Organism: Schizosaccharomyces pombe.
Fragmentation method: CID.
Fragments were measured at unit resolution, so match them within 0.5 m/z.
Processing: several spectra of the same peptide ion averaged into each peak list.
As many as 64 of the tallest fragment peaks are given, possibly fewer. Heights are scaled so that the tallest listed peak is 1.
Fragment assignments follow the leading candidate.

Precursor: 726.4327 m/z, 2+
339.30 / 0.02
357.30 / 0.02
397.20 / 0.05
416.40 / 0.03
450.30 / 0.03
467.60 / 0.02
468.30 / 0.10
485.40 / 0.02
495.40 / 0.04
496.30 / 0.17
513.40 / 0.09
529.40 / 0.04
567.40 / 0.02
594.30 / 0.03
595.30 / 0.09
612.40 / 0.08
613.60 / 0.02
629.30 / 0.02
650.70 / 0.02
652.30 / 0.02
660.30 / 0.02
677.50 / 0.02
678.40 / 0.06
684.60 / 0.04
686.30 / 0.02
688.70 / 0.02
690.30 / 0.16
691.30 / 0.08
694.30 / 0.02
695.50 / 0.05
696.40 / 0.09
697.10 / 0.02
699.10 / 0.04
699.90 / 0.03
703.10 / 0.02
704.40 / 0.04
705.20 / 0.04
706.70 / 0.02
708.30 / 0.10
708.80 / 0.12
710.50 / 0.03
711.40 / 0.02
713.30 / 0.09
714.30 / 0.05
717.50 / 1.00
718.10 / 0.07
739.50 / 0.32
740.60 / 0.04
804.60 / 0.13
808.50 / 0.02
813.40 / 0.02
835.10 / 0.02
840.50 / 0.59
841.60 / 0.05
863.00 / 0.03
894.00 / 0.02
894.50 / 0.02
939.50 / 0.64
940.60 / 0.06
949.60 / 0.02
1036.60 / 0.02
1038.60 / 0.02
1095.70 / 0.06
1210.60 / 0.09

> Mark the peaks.
416.40 y3 +QLR, 529.40 y4 +L, 739.50 y6 +PI, 840.50 y7 +T, 939.50 y8 +V, 1038.60 y9 +V, 1095.70 y10 +G, 1210.60 y11 +D, 357.30 b3 +QLD, 513.40 b5 +GV, 612.40 b6 +V, 713.30 b7 +T, 1036.60 b10 +PIL, 397.20 b4-NH3, 495.40 b5-H2O, 496.30 b5-NH3, 594.30 b6-H2O, 595.30 b6-NH3, 695.50 b7-H2O, 696.40 b7-NH3, 717.50 prec-H2O++, 613.60 b6 isotope, 714.30 b7 isotope, 740.60 y6 isotope, 841.60 y7 isotope, 940.60 y8 isotope

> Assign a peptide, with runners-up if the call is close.
QLDGVVTPILQLR
Match probability: 99%

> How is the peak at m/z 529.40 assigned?
Ion: y4. m/z: 529.40. Corresponds to the last 4 residues (LQLR), charge 1+.

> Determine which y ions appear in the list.
y3, y4, y6, y7, y8, y9, y10 and y11.

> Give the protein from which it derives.
Meiotically up-regulated gene 35 protein (mug35, O94435), residues 22 to 34.